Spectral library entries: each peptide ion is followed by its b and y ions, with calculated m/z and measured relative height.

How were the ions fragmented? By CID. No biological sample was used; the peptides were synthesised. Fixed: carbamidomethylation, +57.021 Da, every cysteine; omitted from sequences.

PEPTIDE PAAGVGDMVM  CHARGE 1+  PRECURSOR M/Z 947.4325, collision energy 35
297.156   5 <b4>
396.224   15 <b5>
453.246   11 <b6>
552.216   2 <y5>
568.273   43 <b7>
651.284   4 <y6>
699.313   44 <b8>
708.305   11 <y7>
779.343   13 <y8>
798.381   100 <b9>
850.380   2 <y9>

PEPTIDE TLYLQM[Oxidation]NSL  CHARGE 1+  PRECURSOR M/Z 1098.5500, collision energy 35
333.177   6 <y3>
480.212   28 <y4>
491.286   6 <b4>
608.271   47 <y5>
619.345   9 <b5>
721.355   55 <y6>
766.380   31 <b6>
880.423   26 <b7>
884.418   100 <y7>
967.455   89 <b8>
997.502   4 <y8>

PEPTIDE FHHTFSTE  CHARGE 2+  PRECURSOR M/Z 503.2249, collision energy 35
148.060   12 <y1>
249.108   44 <y2>
285.135   28 <b2>
335.658   1 <b5(2+)>
336.140   26 <y3>
361.161   1 <y6(2+)>
379.174   6 <b6(2+)>
422.194   21 <b3>
429.698   100 <b7(2+)>
483.209   12 <y4>
523.241   15 <b4>
584.256   10 <y5>
670.310   54 <b5>
721.315   21 <y6>
757.342   37 <b6>
858.374   23 <y7>

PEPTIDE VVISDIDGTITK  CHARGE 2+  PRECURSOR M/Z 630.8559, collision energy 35
199.144   18 <b2>
248.160   4 <y2>
312.228   11 <b3>
361.245   4 <y3>
399.260   5 <b4>
462.292   3 <y4>
514.287   12 <b5>
519.314   15 <y5>
531.787   73 <y10(2+)>
581.322   5 <y11(2+)>
634.341   1 <y6>
742.398   9 <b7>
747.425   18 <y7>
799.420   2 <b8>
862.452   25 <y8>
900.467   3 <b9>
949.484   69 <y9>
1013.551   2 <b10>
1062.568   100 <y10>
1114.599   3 <b11>
1161.636   2 <y11>

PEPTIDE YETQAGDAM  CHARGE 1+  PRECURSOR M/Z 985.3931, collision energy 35
293.113   2 <b2>
394.161   3 <b3>
464.181   7 <y5>
522.219   10 <b4>
592.240   13 <y6>
593.257   24 <b5>
650.278   6 <b6>
693.287   35 <y7>
765.305   64 <b7>
822.330   1 <y8>
836.342   100 <b8>

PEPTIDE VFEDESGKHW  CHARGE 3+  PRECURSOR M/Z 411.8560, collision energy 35
205.097   2 <y1>
247.144   10 <b2>
307.656   3 <y5(2+)>
372.177   6 <y6(2+)>
429.691   4 <y7(2+)>
491.214   2 <b4>
494.212   100 <y8(2+)>
515.235   2 <b9(2+)>
567.746   74 <y9(2+)>

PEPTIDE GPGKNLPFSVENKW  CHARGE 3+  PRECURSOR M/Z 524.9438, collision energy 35
205.097   8 <y1>
227.624   1 <b5(2+)>
284.166   3 <b6(2+)>
333.192   24 <y2>
338.177   22 <y5(2+)>
340.198   7 <b4>
381.693   18 <y6(2+)>
406.227   34 <b8(2+)>
447.235   30 <y3>
449.743   37 <b9(2+)>
454.241   6 <b5>
455.227   3 <y7(2+)>
499.277   43 <b10(2+)>
503.753   33 <y8(2+)>
560.295   7 <y9(2+)>
563.798   18 <b11(2+)>
567.325   43 <b6>
576.278   100 <y4>
617.317   2 <y10(2+)>
620.820   3 <b12(2+)>
664.378   2 <b7>
675.346   51 <y5>
681.364   2 <y11(2+)>
684.867   83 <b13(2+)>
709.875   34 <y12(2+)>
762.378   63 <y6>
811.446   30 <b8>
898.478   11 <b9>
909.446   14 <y7>
997.547   2 <b10>
1006.499   2 <y8>